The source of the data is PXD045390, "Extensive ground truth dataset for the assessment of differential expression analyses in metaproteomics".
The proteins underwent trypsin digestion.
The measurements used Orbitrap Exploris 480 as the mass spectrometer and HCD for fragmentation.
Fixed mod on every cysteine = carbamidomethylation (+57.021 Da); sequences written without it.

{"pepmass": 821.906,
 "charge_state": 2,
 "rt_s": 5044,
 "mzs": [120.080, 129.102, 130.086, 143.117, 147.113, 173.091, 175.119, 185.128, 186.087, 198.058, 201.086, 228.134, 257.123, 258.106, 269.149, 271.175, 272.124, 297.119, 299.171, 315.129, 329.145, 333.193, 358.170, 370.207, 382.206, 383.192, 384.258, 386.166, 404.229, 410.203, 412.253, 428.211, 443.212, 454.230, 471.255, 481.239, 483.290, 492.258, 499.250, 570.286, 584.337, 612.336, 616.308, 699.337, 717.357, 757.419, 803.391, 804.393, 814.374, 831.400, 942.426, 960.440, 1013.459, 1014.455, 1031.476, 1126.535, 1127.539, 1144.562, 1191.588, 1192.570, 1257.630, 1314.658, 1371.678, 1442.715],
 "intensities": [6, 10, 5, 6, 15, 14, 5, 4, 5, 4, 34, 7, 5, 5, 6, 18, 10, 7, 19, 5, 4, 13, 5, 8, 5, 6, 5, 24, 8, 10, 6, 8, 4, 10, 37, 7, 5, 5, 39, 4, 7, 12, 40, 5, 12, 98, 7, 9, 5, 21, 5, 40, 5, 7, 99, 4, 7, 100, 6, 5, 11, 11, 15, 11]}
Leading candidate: AEAGGIIAENTPDAWK
Estimated probability: 0.50
Next best: AEAGGLIAENTPDAWK, 0.50
The sequence fits with Ile and with Leu.
Matched peaks (first sequence): 129.102 y1-H2O | 130.086 y1-NH3 | 147.113 y1 | 173.091 a2 | 185.128 int. IA | 186.087 int. AGG | 201.086 b2 | 228.134 int. GGI | 258.106 int. EAG | 272.124 b3 | 297.119 int. AEN-H2O | 299.171 int. AGGI | 315.129 int. AEN | 329.145 b4 | 333.193 y2 | 358.170 a5 | 386.166 b5 | 404.229 y3 | 428.211 int. IAEN | 471.255 a6 | 481.239 b6-H2O | 499.250 b6 | 584.337 a7 | 612.336 b7 | 616.308 y5 | 699.337 y6-H2O | 717.357 y6 | 814.374 y7-NH3 | 831.400 y7 | 942.426 y8-H2O | 960.440 y8 | 1013.459 y9-H2O | 1014.455 y9-NH3 | 1031.476 y9 | 1127.539 y10-NH3 | 1144.562 y10 | 1257.630 y11 | 1314.658 y12 | 1371.678 y13 | 1442.715 y14